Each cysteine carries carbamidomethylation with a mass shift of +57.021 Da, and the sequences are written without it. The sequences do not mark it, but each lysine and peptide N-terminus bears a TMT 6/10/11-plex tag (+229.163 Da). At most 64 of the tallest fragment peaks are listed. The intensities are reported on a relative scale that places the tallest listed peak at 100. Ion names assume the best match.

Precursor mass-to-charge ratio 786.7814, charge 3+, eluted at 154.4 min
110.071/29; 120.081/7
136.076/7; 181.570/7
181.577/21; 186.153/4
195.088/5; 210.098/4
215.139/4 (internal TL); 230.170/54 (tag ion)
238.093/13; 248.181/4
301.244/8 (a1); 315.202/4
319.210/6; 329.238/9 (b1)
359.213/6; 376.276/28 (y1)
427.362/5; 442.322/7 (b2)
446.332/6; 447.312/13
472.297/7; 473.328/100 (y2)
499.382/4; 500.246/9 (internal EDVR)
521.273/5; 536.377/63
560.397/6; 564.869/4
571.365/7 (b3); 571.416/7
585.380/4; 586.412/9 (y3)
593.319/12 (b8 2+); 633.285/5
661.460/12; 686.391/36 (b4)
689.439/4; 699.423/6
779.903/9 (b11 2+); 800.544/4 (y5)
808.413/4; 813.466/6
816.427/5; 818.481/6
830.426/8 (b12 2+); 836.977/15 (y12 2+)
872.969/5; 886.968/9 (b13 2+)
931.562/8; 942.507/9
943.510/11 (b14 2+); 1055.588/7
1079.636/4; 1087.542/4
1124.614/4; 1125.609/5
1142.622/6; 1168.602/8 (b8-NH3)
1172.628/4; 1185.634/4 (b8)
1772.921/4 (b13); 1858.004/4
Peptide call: VLEDVREDMLETLIPK
Conf.: 99%
Modifications: only the fixed ones; Cleavages seen: 10 of 15; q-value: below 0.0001; From protein: G-patch domain and KOW motifs-containing protein (Gpkow, Q56A08); Observed mass: 2357.322 Da

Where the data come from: The sample originates from Mus musculus. Sample conditions: strain: C57BL/6J background; material: hippocampus; time: postnatal day 20; extract: total proteome (phospho-enrichment flow-through), high-pH reversed-phase fraction; tmt mix: 5 control and 5 Ndr1/2 double knockout hippocampi; fraction: high-pH fraction 4. Protease used: trypsin. The instrument in this experiment was Orbitrap Eclipse; ions were fragmented by HCD.